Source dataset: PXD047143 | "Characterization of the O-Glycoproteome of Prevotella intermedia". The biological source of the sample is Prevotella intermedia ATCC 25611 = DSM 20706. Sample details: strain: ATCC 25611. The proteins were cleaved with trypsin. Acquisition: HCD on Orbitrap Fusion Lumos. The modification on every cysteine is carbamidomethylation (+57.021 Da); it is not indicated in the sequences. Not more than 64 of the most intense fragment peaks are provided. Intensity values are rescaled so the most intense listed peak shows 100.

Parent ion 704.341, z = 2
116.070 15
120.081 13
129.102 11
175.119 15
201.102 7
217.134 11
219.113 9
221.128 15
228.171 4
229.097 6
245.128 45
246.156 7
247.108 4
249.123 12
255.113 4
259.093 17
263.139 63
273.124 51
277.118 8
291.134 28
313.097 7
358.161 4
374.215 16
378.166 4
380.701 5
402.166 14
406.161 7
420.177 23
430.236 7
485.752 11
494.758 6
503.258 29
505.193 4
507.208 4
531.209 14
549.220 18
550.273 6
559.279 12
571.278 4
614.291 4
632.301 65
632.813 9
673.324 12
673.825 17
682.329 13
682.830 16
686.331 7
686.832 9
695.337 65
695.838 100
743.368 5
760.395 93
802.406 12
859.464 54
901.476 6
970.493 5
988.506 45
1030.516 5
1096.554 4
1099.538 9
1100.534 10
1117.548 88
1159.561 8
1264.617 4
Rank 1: (ac)-TFEEVKEEQAR, 0.80; else something else, 0.20
Observed mass: 1406.667 Da
Ion assignments:
mz,ion
695.838,prec-H2O²⁺ 13C
760.395,y6
1117.548,y9
632.301,y5
695.337,prec-H2O²⁺
263.139,a2
859.464,y7
273.124,b2-H2O
988.506,y8
503.258,y4
291.134,b2
420.177,b3
549.220,b4
259.093,internal-EE
374.215,y3
175.119,y1
116.070,a1
531.209,b4-H2O
402.166,b3-H2O
120.081,immonium F
249.123,internal-FE-CO
559.279,y9²⁺
485.752,y8-H2O²⁺
1100.534,y9-H2O 13C
632.813,y10²⁺
1099.538,y9-H2O
277.118,internal-FE
246.156,y2
406.161,internal-FEE
430.236,y7²⁺
550.273,y9-H2O²⁺
494.758,y8²⁺
380.701,y6²⁺
970.493,y8-H2O
743.368,y6-NH3
358.161,internal-EEV
1264.617,y10
614.291,y5-H2O
228.171,internal-VK